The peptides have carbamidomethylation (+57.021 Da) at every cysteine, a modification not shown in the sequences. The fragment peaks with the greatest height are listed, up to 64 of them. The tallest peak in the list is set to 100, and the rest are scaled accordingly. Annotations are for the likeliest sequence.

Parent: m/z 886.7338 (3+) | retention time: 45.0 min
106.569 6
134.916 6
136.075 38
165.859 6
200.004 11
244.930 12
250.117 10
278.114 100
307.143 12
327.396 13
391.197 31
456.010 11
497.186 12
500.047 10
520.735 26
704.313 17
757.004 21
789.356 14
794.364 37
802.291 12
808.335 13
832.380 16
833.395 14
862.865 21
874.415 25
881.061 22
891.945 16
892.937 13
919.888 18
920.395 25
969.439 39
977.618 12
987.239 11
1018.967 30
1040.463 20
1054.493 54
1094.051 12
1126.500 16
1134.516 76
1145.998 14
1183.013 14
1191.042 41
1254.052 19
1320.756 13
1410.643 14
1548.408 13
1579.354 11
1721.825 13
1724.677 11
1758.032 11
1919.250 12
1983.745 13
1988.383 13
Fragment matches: 136.075 Y immonium, 250.117 a2+, 278.114 b2+, 307.143 y2+, 391.197 b3+, 520.735 y9++, 704.313 b6-NH3+, 789.356 y6+, 794.364 y14++, 832.380 y22+++, 862.865 y15++, 881.061 p-NH3+++, 919.888 y16++, 920.395 y16++ isotope, 969.439 y17++, 1018.967 y18++, 1040.463 y9+, 1054.493 y19++, 1134.516 y20++, 1191.042 y21++
Likeliest peptide: YNLCAVVNHFGDLDGGHYTAFCK [very strong, 99%]
PTMs: only the fixed ones
Theoretical neutral mass: 2657.1791 Da
Share of listed intensity explained: 60%
Bonds covered: 12 of 22
Observed mass: 2657.180 Da
Residues whose order the peaks leave open: F10-D14, G15-H17, Y18-F21, C22-K23

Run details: Conditions of this sample: run type: standard. Fragmentation was carried out by HCD. Origin: chemical peptide synthesis.